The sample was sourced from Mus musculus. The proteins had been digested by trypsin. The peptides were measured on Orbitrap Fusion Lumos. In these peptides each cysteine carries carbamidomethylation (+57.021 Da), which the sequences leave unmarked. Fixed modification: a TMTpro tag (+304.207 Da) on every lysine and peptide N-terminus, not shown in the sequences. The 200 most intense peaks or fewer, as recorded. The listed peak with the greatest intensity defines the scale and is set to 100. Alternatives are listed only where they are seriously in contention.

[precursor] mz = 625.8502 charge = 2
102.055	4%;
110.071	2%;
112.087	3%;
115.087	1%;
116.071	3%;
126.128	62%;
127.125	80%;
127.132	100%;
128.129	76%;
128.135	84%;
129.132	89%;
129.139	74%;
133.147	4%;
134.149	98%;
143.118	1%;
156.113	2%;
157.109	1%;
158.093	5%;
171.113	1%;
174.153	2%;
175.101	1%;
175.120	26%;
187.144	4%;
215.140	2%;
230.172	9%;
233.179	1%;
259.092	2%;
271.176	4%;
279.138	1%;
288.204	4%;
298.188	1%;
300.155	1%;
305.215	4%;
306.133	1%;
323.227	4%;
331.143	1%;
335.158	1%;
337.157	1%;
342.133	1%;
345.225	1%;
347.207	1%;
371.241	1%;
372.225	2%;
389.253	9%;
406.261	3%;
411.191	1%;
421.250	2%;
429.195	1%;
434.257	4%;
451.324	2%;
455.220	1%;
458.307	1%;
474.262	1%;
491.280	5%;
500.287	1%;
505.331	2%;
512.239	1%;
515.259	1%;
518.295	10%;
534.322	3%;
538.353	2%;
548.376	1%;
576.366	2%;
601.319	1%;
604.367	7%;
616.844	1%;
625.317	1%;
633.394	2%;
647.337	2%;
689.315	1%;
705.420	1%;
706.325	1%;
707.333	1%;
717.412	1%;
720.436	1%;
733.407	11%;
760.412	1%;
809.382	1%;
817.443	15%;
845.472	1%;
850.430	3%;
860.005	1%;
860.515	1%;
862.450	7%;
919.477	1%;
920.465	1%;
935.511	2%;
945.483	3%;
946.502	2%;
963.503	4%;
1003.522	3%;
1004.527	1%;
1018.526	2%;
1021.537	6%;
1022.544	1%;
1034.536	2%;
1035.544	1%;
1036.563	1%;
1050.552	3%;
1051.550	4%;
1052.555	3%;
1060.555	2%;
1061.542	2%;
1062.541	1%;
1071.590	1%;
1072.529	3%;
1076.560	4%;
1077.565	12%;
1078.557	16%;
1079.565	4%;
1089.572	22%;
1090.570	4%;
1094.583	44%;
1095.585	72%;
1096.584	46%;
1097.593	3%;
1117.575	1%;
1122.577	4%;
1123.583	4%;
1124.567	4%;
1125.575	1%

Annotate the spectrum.
102.055 is E immonium, 112.087 is R-NH3 immonium, 126.128 is reporter, 127.125 is reporter, 127.132 is reporter, 128.129 is reporter, 128.135 is reporter, 129.132 is reporter, 129.139 is reporter, 133.147 is reporter, 134.149 is reporter, 157.109 is y1-H2O, 158.093 is y1-NH3, 175.120 is y1, 271.176 is y2-NH3, 288.204 is y2, 300.155 is int. GLE, 305.215 is intact tag, 371.241 is y3-H2O, 372.225 is y3-NH3, 389.253 is y3, 406.261 is a1, 434.257 is b1, 491.280 is b2, 500.287 is y4-H2O, 518.295 is y4, 576.366 is a3, 604.367 is b3, 616.844 is precursor-H2O++, 647.337 is y5, 733.407 is b4, 817.443 is y7, 862.450 is b5, 945.483 is b6-H2O, 963.503 is b6

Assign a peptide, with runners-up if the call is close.
EGLEETLR, 0.99

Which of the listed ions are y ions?
y1, y2, y3, y4, y5 and y7.